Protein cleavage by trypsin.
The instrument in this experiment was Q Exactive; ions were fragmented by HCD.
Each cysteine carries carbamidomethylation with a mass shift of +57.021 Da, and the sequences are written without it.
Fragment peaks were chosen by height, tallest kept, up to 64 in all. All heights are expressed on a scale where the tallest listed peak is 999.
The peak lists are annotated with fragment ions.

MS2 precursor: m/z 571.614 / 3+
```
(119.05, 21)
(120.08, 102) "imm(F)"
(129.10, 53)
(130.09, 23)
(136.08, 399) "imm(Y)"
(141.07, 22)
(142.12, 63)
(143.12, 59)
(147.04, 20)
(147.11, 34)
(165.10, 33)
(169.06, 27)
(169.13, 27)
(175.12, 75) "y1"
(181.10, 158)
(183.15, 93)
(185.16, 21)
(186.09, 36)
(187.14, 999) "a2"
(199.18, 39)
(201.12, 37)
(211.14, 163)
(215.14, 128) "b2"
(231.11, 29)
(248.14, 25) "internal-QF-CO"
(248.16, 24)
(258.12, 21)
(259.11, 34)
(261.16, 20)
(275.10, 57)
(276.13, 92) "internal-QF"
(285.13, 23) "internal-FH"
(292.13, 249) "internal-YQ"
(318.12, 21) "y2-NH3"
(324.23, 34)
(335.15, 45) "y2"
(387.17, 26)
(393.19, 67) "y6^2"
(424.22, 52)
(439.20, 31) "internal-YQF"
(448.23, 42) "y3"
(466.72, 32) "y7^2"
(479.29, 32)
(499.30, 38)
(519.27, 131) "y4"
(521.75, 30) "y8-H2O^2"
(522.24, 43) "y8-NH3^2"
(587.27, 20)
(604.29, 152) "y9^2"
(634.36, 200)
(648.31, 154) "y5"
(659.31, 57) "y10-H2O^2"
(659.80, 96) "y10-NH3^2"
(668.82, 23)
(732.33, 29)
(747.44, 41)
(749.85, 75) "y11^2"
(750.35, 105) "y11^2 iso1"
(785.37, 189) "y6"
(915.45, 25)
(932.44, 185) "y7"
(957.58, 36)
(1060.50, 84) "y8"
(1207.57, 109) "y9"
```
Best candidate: TIYQFQFHEALCR
Probability: 0.99
Molecular formula: C78H113N21O21S; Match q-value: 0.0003; Precursor neutral mass: 1711.820 Da; Order taken from the database: T1-I2, Y3-Q4